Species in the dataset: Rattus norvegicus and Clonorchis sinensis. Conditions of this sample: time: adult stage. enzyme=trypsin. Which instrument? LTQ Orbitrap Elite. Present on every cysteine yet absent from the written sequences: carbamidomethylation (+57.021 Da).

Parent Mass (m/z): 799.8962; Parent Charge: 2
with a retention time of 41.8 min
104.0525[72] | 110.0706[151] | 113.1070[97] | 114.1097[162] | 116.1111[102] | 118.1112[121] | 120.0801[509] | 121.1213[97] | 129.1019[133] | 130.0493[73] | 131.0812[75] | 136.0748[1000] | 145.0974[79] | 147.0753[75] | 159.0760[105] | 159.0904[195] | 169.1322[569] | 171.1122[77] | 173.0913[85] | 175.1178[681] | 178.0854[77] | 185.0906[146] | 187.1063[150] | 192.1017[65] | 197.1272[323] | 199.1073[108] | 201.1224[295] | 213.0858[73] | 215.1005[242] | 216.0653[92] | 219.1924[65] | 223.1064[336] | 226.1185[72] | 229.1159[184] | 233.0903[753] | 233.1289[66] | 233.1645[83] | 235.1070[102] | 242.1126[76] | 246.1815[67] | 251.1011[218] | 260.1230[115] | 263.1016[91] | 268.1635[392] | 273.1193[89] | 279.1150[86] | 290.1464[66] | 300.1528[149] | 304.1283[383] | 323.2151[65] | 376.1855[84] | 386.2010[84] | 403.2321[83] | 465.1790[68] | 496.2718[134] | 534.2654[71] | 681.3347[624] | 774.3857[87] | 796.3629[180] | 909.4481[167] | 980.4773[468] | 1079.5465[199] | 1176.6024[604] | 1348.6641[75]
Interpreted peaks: 175.1178 is y1 +R | 290.1464 is y2 +D | 403.2321 is y3 +L | 534.2654 is y4 +M | 681.3347 is y5 +F | 796.3629 is y6 +D | 909.4481 is y7 +L | 980.4773 is y8 +A | 1079.5465 is y9 +V | 1176.6024 is y10 +P | 1348.6641 is y12 +AT | 251.1011 is b2 +YS | 273.1193 is y2-NH3 | 386.2010 is y3-NH3 | 233.0903 is b2-H2O | 304.1283 is b3-H2O | 223.1064 is a2 | 131.0812 is int(SA-CO) | 145.0974 is int(AT-CO) | 159.0760 is int(SA) | 169.1322 is int(PV-CO) | 171.1122 is int(VA) | 173.0913 is int(AT) | 197.1272 is int(PV) | 199.1073 is int(TP) | 201.1224 is int(LD-CO) | 229.1159 is int(LD) | 235.1070 is int(DF-CO) | 242.1126 is int(SAT-H2O) | 260.1230 is int(SAT) | 263.1016 is int(DF) | 268.1635 is int(PVA) | 279.1150 is int(FM) | 300.1528 is int(ALD) | 376.1855 is int(LDF) | 496.2718 is int(PVALD) | 104.0525 is imm. M | 120.0801 is imm. F | 136.0748 is imm. Y
Assignment: YSATPVALDFMLDR
Confidence: very high
Alternatives: none close
Modifications: none | Formula: C72H111N17O22S | Theoretical neutral mass: 1597.7810 Da | Matched intensity: 79% | Bond coverage: 11 of 13 | Stretches of unproven order: Y1-S2, A3-T4